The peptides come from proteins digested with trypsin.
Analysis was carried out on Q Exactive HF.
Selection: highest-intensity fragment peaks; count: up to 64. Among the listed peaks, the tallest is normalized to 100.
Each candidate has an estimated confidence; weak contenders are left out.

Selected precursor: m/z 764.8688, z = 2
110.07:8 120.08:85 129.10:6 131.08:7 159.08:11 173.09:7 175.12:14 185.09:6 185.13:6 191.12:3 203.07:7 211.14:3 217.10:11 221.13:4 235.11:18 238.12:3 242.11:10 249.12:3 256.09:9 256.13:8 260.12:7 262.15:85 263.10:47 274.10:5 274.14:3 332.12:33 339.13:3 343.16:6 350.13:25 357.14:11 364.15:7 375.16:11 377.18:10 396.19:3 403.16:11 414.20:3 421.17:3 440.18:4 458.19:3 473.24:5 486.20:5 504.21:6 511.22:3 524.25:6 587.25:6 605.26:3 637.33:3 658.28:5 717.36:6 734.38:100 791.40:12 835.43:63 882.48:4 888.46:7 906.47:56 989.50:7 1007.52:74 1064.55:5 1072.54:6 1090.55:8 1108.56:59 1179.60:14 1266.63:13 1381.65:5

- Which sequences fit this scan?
  FDSATTATPLFDSR - 99%

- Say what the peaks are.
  [(175.12, "y1"), (262.15, "y2"), (377.18, "y3"), (524.25, "y4"), (637.33, "y5"), (734.38, "y6"), (835.43, "y7"), (906.47, "y8"), (1007.52, "y9"), (1108.56, "y10"), (1179.60, "y11"), (1266.63, "y12"), (1381.65, "y13"), (263.10, "b2"), (350.13, "b3"), (421.17, "b4"), (717.36, "y6-17"), (888.46, "y8-18"), (989.50, "y9-18"), (1090.55, "y10-18"), (332.12, "b3-18"), (403.16, "b4-18"), (504.21, "b5-18"), (605.26, "b6-18"), (235.11, "a2"), (131.08, "internal SA-28"), (159.08, "internal SA"), (173.09, "internal AT"), (203.07, "internal DS"), (211.14, "internal PL"), (242.11, "internal SAT-18"), (256.09, "internal DSA-18"), (256.13, "internal ATT-18"), (260.12, "internal SAT"), (274.10, "internal DSA"), (274.14, "internal ATT"), (473.24, "internal PLFD"), (120.08, "imm(F)")]

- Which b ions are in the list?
  b2, b3 and b4.

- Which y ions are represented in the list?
  y1, y2, y3, y4, y5, y6, y7, y8, y9, y10, y11, y12 and y13.

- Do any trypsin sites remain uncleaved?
  No missed cleavages.